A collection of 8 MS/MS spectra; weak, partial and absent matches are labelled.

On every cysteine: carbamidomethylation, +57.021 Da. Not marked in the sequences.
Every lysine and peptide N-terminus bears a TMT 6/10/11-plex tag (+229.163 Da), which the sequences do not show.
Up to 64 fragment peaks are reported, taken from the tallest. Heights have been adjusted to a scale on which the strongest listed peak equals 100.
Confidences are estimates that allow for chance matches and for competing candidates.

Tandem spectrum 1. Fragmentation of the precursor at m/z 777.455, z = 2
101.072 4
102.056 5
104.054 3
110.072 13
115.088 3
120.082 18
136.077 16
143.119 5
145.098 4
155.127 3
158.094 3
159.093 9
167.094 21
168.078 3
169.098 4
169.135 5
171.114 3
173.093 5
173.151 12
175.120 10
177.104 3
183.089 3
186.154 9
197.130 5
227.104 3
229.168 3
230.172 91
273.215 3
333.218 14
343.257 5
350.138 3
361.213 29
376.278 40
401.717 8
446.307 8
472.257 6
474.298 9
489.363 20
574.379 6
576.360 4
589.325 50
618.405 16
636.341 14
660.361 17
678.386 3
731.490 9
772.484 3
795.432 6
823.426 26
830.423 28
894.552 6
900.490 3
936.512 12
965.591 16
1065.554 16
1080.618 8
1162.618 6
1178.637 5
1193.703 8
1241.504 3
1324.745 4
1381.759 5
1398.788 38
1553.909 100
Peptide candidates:
1. MIDAYIELK (prob. 0.99)
Ion assignments:
101.072 4 n/a
102.056 5 immonium E
104.054 3 immonium M
110.072 13 n/a
115.088 3 n/a
120.082 18 n/a
136.077 16 immonium Y
143.119 5 n/a
145.098 4 n/a
155.127 3 n/a
158.094 3 n/a
159.093 9 n/a
167.094 21 n/a
168.078 3 n/a
169.098 4 n/a
169.135 5 n/a
171.114 3 n/a
173.093 5 n/a
173.151 12 n/a
175.120 10 n/a
177.104 3 n/a
183.089 3 n/a
186.154 9 n/a
197.130 5 n/a
227.104 3 n/a
229.168 3 n/a
230.172 91 cleaved tag
273.215 3 n/a
333.218 14 a1
343.257 5 n/a
350.138 3 internal DAY
361.213 29 b1
376.278 40 y1
401.717 8 n/a
446.307 8 n/a
472.257 6 n/a
474.298 9 b2
489.363 20 y2
574.379 6 n/a
576.360 4 n/a
589.325 50 b3
618.405 16 y3
636.341 14 n/a
660.361 17 b4
678.386 3 n/a
731.490 9 y4
772.484 3 n/a
795.432 6 a5
823.426 26 b5
830.423 28 n/a
894.552 6 y5
900.490 3 n/a
936.512 12 b6
965.591 16 y6
1065.554 16 b7
1080.618 8 y7
1162.618 6 n/a
1178.637 5 b8
1193.703 8 y8
1241.504 3 n/a
1324.745 4 n/a
1381.759 5 n/a
1398.788 38 n/a
1553.909 100 p

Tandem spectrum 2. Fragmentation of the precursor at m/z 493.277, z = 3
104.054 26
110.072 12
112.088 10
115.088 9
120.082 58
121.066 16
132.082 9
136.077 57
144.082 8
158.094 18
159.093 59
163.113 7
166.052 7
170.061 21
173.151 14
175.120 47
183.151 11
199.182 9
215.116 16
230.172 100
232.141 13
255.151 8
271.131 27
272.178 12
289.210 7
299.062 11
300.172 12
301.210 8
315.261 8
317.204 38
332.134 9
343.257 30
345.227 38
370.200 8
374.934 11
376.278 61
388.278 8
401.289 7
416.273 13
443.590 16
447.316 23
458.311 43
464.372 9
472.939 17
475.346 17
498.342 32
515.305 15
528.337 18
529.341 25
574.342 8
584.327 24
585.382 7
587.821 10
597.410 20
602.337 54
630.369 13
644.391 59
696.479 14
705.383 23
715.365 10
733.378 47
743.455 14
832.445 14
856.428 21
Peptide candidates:
1. SPTSMVWLIGR at M+2 (prob. 0.90)
Ion assignments:
104.054 26 immonium M
110.072 12 n/a
112.088 10 immonium R-17
115.088 9 n/a
120.082 58 n/a
121.066 16 n/a
132.082 9 n/a
136.077 57 n/a
144.082 8 n/a
158.094 18 y1-17
159.093 59 immonium W
163.113 7 n/a
166.052 7 n/a
170.061 21 n/a
173.151 14 n/a
175.120 47 y1
183.151 11 n/a
199.182 9 n/a
215.116 16 y2-17
230.172 100 cleaved tag
232.141 13 y2
255.151 8 n/a
271.131 27 n/a
272.178 12 n/a
289.210 7 a1
299.062 11 n/a
300.172 12 n/a
301.210 8 n/a
315.261 8 n/a
317.204 38 b1
332.134 9 n/a
343.257 30 n/a
345.227 38 y3
370.200 8 n/a
374.934 11 n/a
376.278 61 n/a
388.278 8 n/a
401.289 7 n/a
416.273 13 n/a
443.590 16 n/a
447.316 23 n/a
458.311 43 y4
464.372 9 n/a
472.939 17 n/a
475.346 17 n/a
498.342 32 n/a
515.305 15 b3
528.337 18 n/a
529.341 25 n/a
574.342 8 a4
584.327 24 b4-18
585.382 7 n/a
587.821 10 n/a
597.410 20 n/a
602.337 54 b4
630.369 13 n/a
644.391 59 y5
696.479 14 n/a
705.383 23 a5
715.365 10 b5-18
733.378 47 b5
743.455 14 y6
832.445 14 b6
856.428 21 n/a

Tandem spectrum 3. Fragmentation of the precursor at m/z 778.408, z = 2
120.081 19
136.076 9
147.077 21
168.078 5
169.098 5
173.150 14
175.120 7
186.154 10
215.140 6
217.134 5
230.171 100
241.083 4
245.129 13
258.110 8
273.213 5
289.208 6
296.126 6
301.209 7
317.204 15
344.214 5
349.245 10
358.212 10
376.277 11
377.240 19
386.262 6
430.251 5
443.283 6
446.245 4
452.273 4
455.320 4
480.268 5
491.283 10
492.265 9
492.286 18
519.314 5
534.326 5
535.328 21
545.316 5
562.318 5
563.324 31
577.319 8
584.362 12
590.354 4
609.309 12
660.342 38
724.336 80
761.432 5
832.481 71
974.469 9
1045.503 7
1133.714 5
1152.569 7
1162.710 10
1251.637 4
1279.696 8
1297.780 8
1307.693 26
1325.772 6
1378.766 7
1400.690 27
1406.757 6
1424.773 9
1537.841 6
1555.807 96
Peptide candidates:
1. SYEDPKEVM (prob. 0.98)
Ion assignments:
120.081 19 n/a
136.076 9 immonium Y
147.077 21 n/a
168.078 5 n/a
169.098 5 n/a
173.150 14 n/a
175.120 7 n/a
186.154 10 n/a
215.140 6 n/a
217.134 5 n/a
230.171 100 cleaved tag
241.083 4 n/a
245.129 13 n/a
258.110 8 n/a
273.213 5 n/a
289.208 6 a1
296.126 6 n/a
301.209 7 n/a
317.204 15 b1
344.214 5 n/a
349.245 10 n/a
358.212 10 n/a
376.277 11 n/a
377.240 19 n/a
386.262 6 n/a
430.251 5 n/a
443.283 6 n/a
446.245 4 n/a
452.273 4 a2
455.320 4 n/a
480.268 5 b2
491.283 10 n/a
492.265 9 n/a
492.286 18 n/a
519.314 5 n/a
534.326 5 n/a
535.328 21 n/a
545.316 5 n/a
562.318 5 n/a
563.324 31 n/a
577.319 8 n/a
584.362 12 internal PKE
590.354 4 n/a
609.309 12 b3
660.342 38 n/a
724.336 80 b4
761.432 5 n/a
832.481 71 y5
974.469 9 n/a
1045.503 7 n/a
1133.714 5 n/a
1152.569 7 n/a
1162.710 10 n/a
1251.637 4 n/a
1279.696 8 a7
1297.780 8 n/a
1307.693 26 b7
1325.772 6 n/a
1378.766 7 a8
1400.690 27 n/a
1406.757 6 b8
1424.773 9 n/a
1537.841 6 n/a
1555.807 96 p

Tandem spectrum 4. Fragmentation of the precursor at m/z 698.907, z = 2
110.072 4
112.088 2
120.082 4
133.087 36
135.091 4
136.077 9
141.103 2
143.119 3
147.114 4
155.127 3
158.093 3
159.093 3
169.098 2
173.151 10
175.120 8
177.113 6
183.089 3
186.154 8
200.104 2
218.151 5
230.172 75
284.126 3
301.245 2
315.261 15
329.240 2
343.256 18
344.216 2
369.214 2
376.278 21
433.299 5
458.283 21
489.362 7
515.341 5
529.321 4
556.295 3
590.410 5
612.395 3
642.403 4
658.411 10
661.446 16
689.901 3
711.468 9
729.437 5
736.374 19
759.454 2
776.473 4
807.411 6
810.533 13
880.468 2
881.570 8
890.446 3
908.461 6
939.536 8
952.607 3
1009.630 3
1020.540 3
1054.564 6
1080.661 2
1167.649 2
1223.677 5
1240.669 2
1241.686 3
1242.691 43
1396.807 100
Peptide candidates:
1. IDYDATLK (prob. 0.99)
Ion assignments:
110.072 4 n/a
112.088 2 n/a
120.082 4 n/a
133.087 36 n/a
135.091 4 n/a
136.077 9 immonium Y
141.103 2 n/a
143.119 3 n/a
147.114 4 n/a
155.127 3 n/a
158.093 3 n/a
159.093 3 n/a
169.098 2 n/a
173.151 10 n/a
175.120 8 n/a
177.113 6 n/a
183.089 3 n/a
186.154 8 n/a
200.104 2 n/a
218.151 5 n/a
230.172 75 cleaved tag
284.126 3 n/a
301.245 2 n/a
315.261 15 a1
329.240 2 n/a
343.256 18 b1
344.216 2 n/a
369.214 2 n/a
376.278 21 y1
433.299 5 n/a
458.283 21 b2
489.362 7 y2
515.341 5 n/a
529.321 4 n/a
556.295 3 n/a
590.410 5 y3
612.395 3 n/a
642.403 4 n/a
658.411 10 n/a
661.446 16 y4
689.901 3 p-18^2
711.468 9 n/a
729.437 5 n/a
736.374 19 b4
759.454 2 y5-17
776.473 4 y5
807.411 6 b5
810.533 13 n/a
880.468 2 a6
881.570 8 n/a
890.446 3 b6-18
908.461 6 b6
939.536 8 y6
952.607 3 n/a
1009.630 3 n/a
1020.540 3 n/a
1054.564 6 y7
1080.661 2 n/a
1167.649 2 n/a
1223.677 5 n/a
1240.669 2 n/a
1241.686 3 n/a
1242.691 43 n/a
1396.807 100 p

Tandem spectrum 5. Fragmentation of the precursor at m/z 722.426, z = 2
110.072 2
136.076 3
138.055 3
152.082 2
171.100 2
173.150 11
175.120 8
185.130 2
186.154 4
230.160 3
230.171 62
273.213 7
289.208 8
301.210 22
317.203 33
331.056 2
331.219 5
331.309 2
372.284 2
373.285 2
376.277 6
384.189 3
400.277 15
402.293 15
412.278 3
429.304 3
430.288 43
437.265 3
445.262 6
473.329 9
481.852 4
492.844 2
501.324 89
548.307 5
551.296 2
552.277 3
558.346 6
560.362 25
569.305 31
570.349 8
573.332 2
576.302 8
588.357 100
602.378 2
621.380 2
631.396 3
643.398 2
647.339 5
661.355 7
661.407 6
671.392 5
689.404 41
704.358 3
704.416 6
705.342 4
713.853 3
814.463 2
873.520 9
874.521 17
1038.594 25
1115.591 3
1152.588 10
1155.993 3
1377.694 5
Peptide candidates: no confident match

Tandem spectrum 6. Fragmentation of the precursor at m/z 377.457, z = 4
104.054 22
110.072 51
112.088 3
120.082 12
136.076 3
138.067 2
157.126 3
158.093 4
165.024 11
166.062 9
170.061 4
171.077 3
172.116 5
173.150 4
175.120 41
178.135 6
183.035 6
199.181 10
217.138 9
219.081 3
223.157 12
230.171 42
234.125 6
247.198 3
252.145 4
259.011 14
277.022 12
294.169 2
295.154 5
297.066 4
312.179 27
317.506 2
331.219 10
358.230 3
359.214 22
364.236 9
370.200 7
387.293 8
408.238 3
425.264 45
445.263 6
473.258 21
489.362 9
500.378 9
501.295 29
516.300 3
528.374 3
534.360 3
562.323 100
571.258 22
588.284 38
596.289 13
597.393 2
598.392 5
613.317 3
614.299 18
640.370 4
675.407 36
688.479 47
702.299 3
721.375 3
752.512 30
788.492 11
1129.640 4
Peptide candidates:
1. QN[Deamidated]DMILHLHR (prob. 0.50)
2. Q[Deamidated]NDMILHLHR (prob. 0.50)
Too few site-determining ions to place the modification firmly.
Ion assignments under the best match:
104.054 22 immonium M
110.072 51 immonium H
112.088 3 immonium R-17
120.082 12 n/a
136.076 3 n/a
138.067 2 n/a
157.126 3 n/a
158.093 4 y1-17
165.024 11 n/a
166.062 9 n/a
170.061 4 n/a
171.077 3 n/a
172.116 5 n/a
173.150 4 n/a
175.120 41 y1
178.135 6 n/a
183.035 6 n/a
199.181 10 n/a
217.138 9 n/a
219.081 3 n/a
223.157 12 n/a
230.171 42 cleaved tag
234.125 6 n/a
247.198 3 n/a
252.145 4 n/a
259.011 14 n/a
277.022 12 n/a
294.169 2 y2-18
295.154 5 y2-17
297.066 4 n/a
312.179 27 y2
317.506 2 n/a
331.219 10 n/a
358.230 3 b1
359.214 22 n/a
364.236 9 internal ILH
370.200 7 n/a
387.293 8 n/a
408.238 3 y3-17
425.264 45 y3
445.263 6 a2
473.258 21 b2
489.362 9 n/a
500.378 9 n/a
501.295 29 internal LHLH
516.300 3 n/a
528.374 3 n/a
534.360 3 n/a
562.323 100 y4
571.258 22 b3-17
588.284 38 b3
596.289 13 n/a
597.393 2 n/a
598.392 5 n/a
613.317 3 n/a
614.299 18 n/a
640.370 4 n/a
675.407 36 y5
688.479 47 n/a
702.299 3 b4-17
721.375 3 n/a
752.512 30 n/a
788.492 11 y6
1129.640 4 n/a

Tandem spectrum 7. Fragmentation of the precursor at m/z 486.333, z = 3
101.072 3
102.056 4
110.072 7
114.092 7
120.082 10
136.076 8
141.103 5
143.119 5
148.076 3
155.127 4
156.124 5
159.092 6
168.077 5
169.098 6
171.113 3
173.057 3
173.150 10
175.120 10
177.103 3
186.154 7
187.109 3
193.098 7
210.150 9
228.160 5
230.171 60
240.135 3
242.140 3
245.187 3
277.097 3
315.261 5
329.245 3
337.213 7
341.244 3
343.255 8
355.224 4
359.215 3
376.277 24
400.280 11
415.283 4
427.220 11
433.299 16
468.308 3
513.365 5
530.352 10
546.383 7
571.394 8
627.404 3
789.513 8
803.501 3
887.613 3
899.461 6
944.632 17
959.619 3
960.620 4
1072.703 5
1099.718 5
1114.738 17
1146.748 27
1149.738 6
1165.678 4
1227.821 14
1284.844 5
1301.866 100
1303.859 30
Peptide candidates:
1. LGIGGPKK (prob. 0.99)
Ion assignments:
101.072 3 n/a
102.056 4 n/a
110.072 7 n/a
114.092 7 n/a
120.082 10 n/a
136.076 8 n/a
141.103 5 n/a
143.119 5 n/a
148.076 3 n/a
155.127 4 n/a
156.124 5 n/a
159.092 6 n/a
168.077 5 n/a
169.098 6 n/a
171.113 3 n/a
173.057 3 n/a
173.150 10 n/a
175.120 10 n/a
177.103 3 n/a
186.154 7 n/a
187.109 3 n/a
193.098 7 n/a
210.150 9 n/a
228.160 5 n/a
230.171 60 cleaved tag
240.135 3 n/a
242.140 3 n/a
245.187 3 n/a
277.097 3 n/a
315.261 5 a1
329.245 3 n/a
337.213 7 n/a
341.244 3 n/a
343.255 8 b1
355.224 4 n/a
359.215 3 n/a
376.277 24 y1
400.280 11 b2
415.283 4 n/a
427.220 11 n/a
433.299 16 n/a
468.308 3 n/a
513.365 5 b3
530.352 10 n/a
546.383 7 n/a
571.394 8 n/a
627.404 3 b5
789.513 8 n/a
803.501 3 n/a
887.613 3 y4
899.461 6 n/a
944.632 17 y5
959.619 3 n/a
960.620 4 n/a
1072.703 5 n/a
1099.718 5 n/a
1114.738 17 y7
1146.748 27 n/a
1149.738 6 n/a
1165.678 4 n/a
1227.821 14 n/a
1284.844 5 n/a
1301.866 100 n/a
1303.859 30 n/a

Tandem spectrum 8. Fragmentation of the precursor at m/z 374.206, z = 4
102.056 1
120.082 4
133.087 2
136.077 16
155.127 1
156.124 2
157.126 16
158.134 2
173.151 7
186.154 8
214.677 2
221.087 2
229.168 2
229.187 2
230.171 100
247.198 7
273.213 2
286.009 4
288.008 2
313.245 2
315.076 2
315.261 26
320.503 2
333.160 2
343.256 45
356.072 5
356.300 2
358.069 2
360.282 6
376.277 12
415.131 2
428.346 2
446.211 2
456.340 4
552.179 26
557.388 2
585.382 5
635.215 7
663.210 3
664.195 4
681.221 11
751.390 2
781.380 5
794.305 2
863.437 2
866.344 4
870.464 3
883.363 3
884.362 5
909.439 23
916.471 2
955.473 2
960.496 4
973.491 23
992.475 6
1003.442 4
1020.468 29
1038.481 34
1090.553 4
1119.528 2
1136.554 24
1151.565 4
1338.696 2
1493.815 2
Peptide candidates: unassigned

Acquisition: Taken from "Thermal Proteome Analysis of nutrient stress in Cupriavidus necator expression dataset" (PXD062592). Sample origin: Cupriavidus necator H16. The proteins underwent trypsin digestion. Run on Q Exactive. The software merged each recognised isotope cluster into one peak at charge 1.